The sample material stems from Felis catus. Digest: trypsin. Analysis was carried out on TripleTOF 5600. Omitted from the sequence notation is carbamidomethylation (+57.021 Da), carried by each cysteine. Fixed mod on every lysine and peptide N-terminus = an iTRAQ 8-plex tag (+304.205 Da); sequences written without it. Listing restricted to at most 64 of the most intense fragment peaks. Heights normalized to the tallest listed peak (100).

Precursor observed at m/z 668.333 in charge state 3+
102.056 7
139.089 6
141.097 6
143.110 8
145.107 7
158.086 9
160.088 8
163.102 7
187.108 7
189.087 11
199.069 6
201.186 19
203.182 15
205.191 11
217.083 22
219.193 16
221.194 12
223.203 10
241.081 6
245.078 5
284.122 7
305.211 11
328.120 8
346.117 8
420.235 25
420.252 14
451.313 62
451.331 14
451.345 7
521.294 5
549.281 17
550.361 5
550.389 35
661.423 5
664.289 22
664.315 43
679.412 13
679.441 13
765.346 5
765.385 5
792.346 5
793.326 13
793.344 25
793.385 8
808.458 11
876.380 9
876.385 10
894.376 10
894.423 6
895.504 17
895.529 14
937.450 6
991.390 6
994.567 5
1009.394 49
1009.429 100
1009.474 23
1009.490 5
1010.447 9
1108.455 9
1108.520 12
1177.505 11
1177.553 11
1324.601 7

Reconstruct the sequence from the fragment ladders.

Taking the precursor at m/z 668.333 with its charge of 3+, we get a neutral mass of 2001.977 Da.

y series, reading in from the C-terminus, initial value water plus a proton (19.018):
y1 451.313: +432.295 = K(+304.21)
y2 550.389: +99.076 = V
y3 679.441: +129.052 = E
y5 895.504: +216.063 = a gap, perhaps D + T, or E + S
y6 994.567: +99.063 = V
Mass difference, last y ion to MH+: 1008.42 = a gap, left open

For the b series, read from the N-terminus and start from a proton (1.007):
b1 420.235: +419.228 = D with the terminal +304.21
b2 549.281: +129.046 = E
b3 664.315: +115.034 = D
b4 793.344: +129.029 = E
b6 1009.429: +216.085 = a gap, perhaps D + T, or E + S

Reading, N- to C-terminus: DEDE(216.085 Da)V(216.063 Da)EVK (unresolved stretches are given as masses).

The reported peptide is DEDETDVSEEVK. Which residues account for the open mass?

216.085 = TD (calculated 216.075)
216.063 = SE (calculated 216.075)
Calculated mass 2001.984 Da; observed 2001.977 Da.

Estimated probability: 99%
Peak labels: 451.31 y1 +K | 550.39 y2 +V | 679.44 y3 +E | 808.46 y4 +E | 895.50 y5 +S | 994.57 y6 +V | 420.24 b1 +D | 549.28 b2 +E | 664.32 b3 +D | 793.34 b4 +E | 1009.43 b6 +TD | 661.42 y3-18 | 876.39 b5-18 | 1177.51 b8-18 | 521.29 a2 | 187.11 internal VS | 189.09 internal TD-28 | 199.07 internal TD-18 | 217.08 internal TD | 245.08 internal ED | 102.06 imm. E | 305.21 tag ion